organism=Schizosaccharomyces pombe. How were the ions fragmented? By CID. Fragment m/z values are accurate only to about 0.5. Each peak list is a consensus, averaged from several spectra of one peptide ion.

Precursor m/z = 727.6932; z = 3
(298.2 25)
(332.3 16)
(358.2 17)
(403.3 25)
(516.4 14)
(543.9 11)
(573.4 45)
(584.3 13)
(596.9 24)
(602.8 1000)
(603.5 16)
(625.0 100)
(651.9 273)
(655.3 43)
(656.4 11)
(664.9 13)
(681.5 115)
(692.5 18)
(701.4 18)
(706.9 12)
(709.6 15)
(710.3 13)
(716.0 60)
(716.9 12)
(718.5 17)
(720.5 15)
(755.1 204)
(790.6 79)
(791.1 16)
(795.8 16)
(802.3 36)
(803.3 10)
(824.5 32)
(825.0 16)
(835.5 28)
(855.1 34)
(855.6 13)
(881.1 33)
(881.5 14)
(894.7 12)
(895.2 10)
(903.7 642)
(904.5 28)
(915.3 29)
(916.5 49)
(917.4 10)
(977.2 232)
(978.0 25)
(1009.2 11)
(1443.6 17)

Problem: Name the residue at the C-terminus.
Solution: It is lysine (K).

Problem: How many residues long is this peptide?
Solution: Its length is 19 residues.

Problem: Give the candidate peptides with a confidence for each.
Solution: EVFPEAFIHFEDFGLANAK (very strong, 99%)

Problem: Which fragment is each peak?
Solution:
ion	m/z
y4	403.3
y6	573.4
y8	835.5
y11++	625.0
y12++	681.5
y13++	755.1
y14++	790.6
y15++	855.1
y16++	903.7
y16+++	602.8
y17++	977.2
y17+++	651.9
b6-H2O	655.3
b7-H2O	802.3
b14-H2O++	824.5
b15-H2O++	881.1
b6-H2O isotope	656.4
b7-H2O isotope	803.3